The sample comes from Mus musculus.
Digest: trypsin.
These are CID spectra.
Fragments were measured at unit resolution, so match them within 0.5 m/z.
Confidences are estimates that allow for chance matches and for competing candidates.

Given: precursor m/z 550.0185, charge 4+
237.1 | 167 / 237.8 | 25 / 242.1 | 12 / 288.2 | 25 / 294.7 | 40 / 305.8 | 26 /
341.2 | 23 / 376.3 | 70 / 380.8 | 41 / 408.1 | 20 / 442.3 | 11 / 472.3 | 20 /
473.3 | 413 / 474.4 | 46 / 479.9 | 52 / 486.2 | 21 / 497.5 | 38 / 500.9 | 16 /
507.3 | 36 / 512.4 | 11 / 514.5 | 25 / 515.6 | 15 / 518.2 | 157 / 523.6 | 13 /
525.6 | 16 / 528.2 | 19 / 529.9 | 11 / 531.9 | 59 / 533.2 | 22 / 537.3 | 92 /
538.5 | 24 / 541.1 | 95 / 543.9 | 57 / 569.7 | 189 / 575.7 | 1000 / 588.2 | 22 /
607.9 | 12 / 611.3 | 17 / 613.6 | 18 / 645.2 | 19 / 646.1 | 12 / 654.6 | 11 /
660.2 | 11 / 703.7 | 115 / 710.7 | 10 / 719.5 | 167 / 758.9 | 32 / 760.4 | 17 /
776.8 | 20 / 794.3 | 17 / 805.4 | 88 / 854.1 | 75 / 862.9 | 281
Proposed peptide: (+229.16)-ENHAGRPDDSEN(+0.98)GDPK(+229.16) (confidence 98%)
PTMs: a TMT 6/10/11-plex tag on the N-terminus, deamidation on N12 and a TMT 6/10/11-plex tag on K16; Calculated monoisotopic mass: 2196.0449 Da; Error: -0.0 ppm; Bonds covered: 6 of 15; Source protein: 480-kDa ankyrinG (Ank3, W6PPR4); Residues: 2869-2884; Measured neutral mass: 2196.045 Da
Peak labels: 237.1 [y2++ or b2++] | 294.7 [y3++] | 305.8 [b3++] | 341.2 [b4++] | 376.3 [y1] | 380.8 [y5++] | 473.3 [y2 or b2] | 518.2 [b12+++] | 537.3 [y8-H2O++ or b13+++] | 569.7 [y14-H2O+++ or b14-H2O+++] | 575.7 [y14+++ or b14+++] | 588.2 [y3] | 719.5 [b11++] | 758.9 [y12++] | 805.4 [b13++] | 862.9 [y14++ or b14++]